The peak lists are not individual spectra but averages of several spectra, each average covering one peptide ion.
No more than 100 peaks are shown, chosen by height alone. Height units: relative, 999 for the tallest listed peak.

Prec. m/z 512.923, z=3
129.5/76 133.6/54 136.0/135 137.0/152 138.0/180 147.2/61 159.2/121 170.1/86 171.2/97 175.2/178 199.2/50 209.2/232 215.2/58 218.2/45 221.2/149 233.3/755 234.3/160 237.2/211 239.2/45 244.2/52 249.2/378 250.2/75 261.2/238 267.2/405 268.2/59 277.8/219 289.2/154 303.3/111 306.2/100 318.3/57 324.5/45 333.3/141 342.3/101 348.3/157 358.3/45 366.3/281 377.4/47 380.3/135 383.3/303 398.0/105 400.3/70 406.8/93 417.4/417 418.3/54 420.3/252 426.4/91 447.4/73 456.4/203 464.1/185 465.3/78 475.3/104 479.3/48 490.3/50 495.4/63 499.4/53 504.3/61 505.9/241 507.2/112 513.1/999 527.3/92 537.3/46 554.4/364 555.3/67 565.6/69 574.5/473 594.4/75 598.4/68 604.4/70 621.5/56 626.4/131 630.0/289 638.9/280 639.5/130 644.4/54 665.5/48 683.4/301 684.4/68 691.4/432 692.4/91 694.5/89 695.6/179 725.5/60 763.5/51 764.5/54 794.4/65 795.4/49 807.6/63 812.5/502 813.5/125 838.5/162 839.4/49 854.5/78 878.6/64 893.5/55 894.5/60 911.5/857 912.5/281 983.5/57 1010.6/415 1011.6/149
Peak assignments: 175.2 is y1, 303.3 is y2, 417.4 is y3, 209.2 is y3++, 554.4 is y4, 277.8 is y4++, 683.4 is y5, 342.3 is y5++, 812.5 is y6, 406.8 is y6++, 911.5 is y7, 456.4 is y7++, 1010.6 is y8, 505.9 is y8++, 574.5 is y9++, 383.3 is y9+++, 638.9 is y10++, 695.6 is y11++, 261.2 is b2, 527.3 is b4, 626.4 is b5, 725.5 is b6, 854.5 is b7, 983.5 is b8, 400.3 is y3-NH3, 537.3 is y4-NH3, 665.5 is y5-H2O, 794.4 is y6-H2O, 893.5 is y7-H2O, 894.5 is y7-NH3, 233.3 is a2, 598.4 is a5, 507.2 is prec-H2O+++, 418.3 is y3 isotope, 555.3 is y4 isotope, 684.4 is y5 isotope, 813.5 is y6 isotope, 912.5 is y7 isotope, 1011.6 is y8 isotope
Possible identities:
* FLEHVVEEHNQR - firm, 99%
Mods: none
Monoisotopic mass: 1535.7481 Da
Intensity explained: 51%
Order not shown by the fragments: none

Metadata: The sample material stems from Zea mays. Fragmentation type: HCD. Expect fragment mass errors of up to 0.5 m/z.